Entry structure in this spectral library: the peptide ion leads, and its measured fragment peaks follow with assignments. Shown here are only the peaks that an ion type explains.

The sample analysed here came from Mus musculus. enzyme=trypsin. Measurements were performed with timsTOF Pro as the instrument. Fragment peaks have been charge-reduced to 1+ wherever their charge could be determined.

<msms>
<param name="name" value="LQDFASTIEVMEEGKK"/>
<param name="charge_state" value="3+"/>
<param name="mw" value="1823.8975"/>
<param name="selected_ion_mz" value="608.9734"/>
<mz>235.108 242.147 263.103 332.229 334.139 357.175 390.130 431.212 461.271 462.198 475.240 504.242 572.303 575.283 590.314 644.304 703.343 721.355 745.350 746.332 763.361 820.424 876.444 931.456 949.466 987.471 1005.498 1062.552 1145.589 1163.600 1250.631 1321.670 1468.742 1583.768 1693.811 1711.830</mz>
<intensity>5 5 5 9 6 10 3 3 14 5 5 4 5 7 32 5 6 67 14 3 5 71 4 14 100 3 3 30 4 16 30 21 11 25 24 10</intensity>
<ann>"int(DF-CO)" "b2" "int(DF)" "y3" "int(DFA)" "b3" "int(MEE)" "int(STIE)" "y4" "int(QDFA)" "y8 2+" "b4" "y5-H2O" "b5" "y5" "b6-H2O" "y6-H2O" "y6" "b7-H2O" "b7-NH3" "b7" "y7" "b8" "y8-H2O" "y8" "b9-H2O" "b9" "y9" "y10-H2O" "y10" "y11" "y12" "y13" "y14" "y15-H2O" "y15"</ann>
</msms>
How sure: 99%

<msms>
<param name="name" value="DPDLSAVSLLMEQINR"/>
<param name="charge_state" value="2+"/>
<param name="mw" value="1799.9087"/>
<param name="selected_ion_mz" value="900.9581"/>
<mz>310.102 328.110 413.200 441.194 510.212 528.228 530.301 581.255 583.306 599.262 659.348 670.337 680.331 698.332 785.362 790.389 880.446 898.451 903.473 1011.534 1016.542 1103.584 1202.664 1273.691 1360.722 1800.918</mz>
<intensity>13 30 52 15 26 48 22 42 14 51 49 27 17 97 27 44 28 11 59 27 15 100 20 19 14 44</intensity>
<ann>"b3-H2O" "b3" "a4" "b4" "b5-H2O" "b5" "y4" "b6-H2O" "int(PDLSAV)" "b6" "y5" "a7" "b7-H2O" "b7" "b8" "y6" "b9-H2O" "b9" "y7" "b10" "y8" "y9" "y10" "y11" "y12" "p"</ann>
</msms>
How sure: 99%

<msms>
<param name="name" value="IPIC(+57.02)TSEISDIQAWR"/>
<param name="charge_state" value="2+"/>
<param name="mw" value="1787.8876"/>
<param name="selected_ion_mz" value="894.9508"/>
<mz>211.140 324.223 344.167 361.196 371.170 432.230 456.262 472.219 478.159 484.255 560.291 567.296 585.299 653.327 654.331 672.338 673.374 688.293 783.368 788.397 801.379 875.433 914.460 988.522 1117.556 1204.593 1229.612 1305.637 1465.682 1578.748 1657.790 1675.807 1788.893</mz>
<intensity>2 3 2 2 6 3 1 3 1 5 7 3 3 1 1 2 12 7 2 6 9 23 4 17 7 13 2 9 8 2 4 49 100</intensity>
<ann>"b2" "b3" "y2-NH3" "y2" "int(PIC(+57.02))" "y3" "a4" "int(PIC(+57.02)T)" "int(C(+57.02)TSE)" "b4" "y4" "b5-H2O" "b5" "y11 2+" "b6-H2O" "b6" "y5" "int(PIC(+57.02)TSE)" "b7-H2O" "y6" "b7" "y7" "b8" "y8" "y9" "y10" "b11" "y11" "y12" "y13" "y14-H2O" "y14" "p"</ann>
</msms>
How sure: 99%